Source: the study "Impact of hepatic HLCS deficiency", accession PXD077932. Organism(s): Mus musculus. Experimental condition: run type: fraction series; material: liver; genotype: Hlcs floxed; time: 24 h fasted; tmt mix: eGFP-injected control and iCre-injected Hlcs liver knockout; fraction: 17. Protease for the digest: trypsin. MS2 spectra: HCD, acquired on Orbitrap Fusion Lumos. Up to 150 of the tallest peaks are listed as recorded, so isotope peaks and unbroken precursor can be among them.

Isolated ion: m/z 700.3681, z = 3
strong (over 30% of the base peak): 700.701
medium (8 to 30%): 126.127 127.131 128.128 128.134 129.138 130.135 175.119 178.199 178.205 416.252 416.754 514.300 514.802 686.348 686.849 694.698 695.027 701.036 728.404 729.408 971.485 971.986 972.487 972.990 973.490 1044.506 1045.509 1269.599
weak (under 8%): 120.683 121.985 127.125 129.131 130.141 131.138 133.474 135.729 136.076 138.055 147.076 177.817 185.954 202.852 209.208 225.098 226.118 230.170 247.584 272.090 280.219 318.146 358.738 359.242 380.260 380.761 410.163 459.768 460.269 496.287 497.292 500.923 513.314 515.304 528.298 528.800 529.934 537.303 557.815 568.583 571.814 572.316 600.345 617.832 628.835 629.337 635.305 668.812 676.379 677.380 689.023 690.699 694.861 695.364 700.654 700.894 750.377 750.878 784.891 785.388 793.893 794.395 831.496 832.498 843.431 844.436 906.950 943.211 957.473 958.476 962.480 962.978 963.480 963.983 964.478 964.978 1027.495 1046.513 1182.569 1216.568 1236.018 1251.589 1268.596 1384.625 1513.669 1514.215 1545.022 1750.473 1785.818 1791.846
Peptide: (+229.16)-K(+229.16)EDSHSNDQSPQIR (confidence 99%)
Modifications: a TMT 6/10/11-plex tag on the N-terminus and a TMT 6/10/11-plex tag on K1
Monoisotopic mass: 2098.0809 Da
Explained intensity: 44%
Backbone bonds with an ion: 10 of 13
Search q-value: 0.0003
Source protein: Echinoderm microtubule-associated protein-like 4 (Eml4, Q3UMY5)
Residues: 129-142
Protein's organism: Mus musculus
Measured neutral mass: 2098.082 Da
Identified fragments: b3++ (416.252) | precursor-NH3+++ (694.698) | y6+ (728.404) | b8++ iso1 (686.849) | b3++ iso1 (416.754) | y9+ (1044.506) | reporter ion (127.131) | y9+ iso1 (1045.509) | precursor-NH3+++ iso1 (695.027) | reporter ion (128.128) | reporter ion (126.127) | reporter ion (128.134) | b8++ (686.348) | reporter ion (129.138) | reporter ion (130.135) | y6+ iso1 (729.408) | y1+ (175.119) | b5++ iso1 (528.800) | y8+ iso1 (958.476) | y8+ (957.473) | b3+ (831.496) | y4+ (513.314) | reporter ion (130.141) | cleaved tag (230.170) | b5++ (528.298) | y11+ (1268.596) | b3+ iso1 (832.498) | b4++ (459.768) | precursor-NH3+++ iso2 (695.364) | y5+ (600.345) | b7++ (628.835) | reporter ion (131.138) | b4++ iso1 (460.269) | reporter ion (127.125) | b6++ iso1 (572.316) | reporter ion (129.131) | b10-H2O++ (784.891) | b7++ iso1 (629.337) | b9++ (750.377) | b2++ (358.738) | y9+ iso2 (1046.513) | b6++ (571.814) | b10++ (793.893) | y7+ (843.431) | y4-NH3+ (496.287) | b2++ iso1 (359.242)